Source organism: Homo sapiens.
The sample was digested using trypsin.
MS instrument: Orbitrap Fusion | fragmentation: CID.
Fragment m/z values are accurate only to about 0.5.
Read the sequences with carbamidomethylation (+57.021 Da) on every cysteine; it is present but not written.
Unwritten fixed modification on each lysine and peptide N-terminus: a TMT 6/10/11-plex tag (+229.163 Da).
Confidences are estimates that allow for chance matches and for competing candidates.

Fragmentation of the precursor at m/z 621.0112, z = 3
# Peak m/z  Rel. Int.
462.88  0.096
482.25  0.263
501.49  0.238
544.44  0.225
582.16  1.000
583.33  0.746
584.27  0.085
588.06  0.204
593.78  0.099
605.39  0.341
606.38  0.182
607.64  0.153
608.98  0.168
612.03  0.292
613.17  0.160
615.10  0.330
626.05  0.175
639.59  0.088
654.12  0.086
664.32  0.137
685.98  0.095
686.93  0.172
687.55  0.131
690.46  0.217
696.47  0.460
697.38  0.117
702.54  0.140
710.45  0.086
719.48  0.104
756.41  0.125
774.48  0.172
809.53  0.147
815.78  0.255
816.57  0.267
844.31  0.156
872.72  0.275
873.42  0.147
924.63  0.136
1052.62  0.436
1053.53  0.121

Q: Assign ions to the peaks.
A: y4 (482.25) | y6 +LT (696.47) | y7 +I (809.53) | y8 +D (924.63) | y8++ (462.88) | y9++ +Y (544.44) | y10++ +S (588.06) | b3 +ALS (501.49) | b4 +W (687.55) | b5 +S (774.48) | b7 +YD (1052.62) | b10++ +ILT (690.46) | b13++ +GHI (844.31) | b5-H2O (756.41) | p-H2O+++ (615.10) | y6 isotope (697.38) | b7 isotope (1053.53)

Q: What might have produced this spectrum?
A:
1. ALSWSYDILTGHIR (confidence 0.99)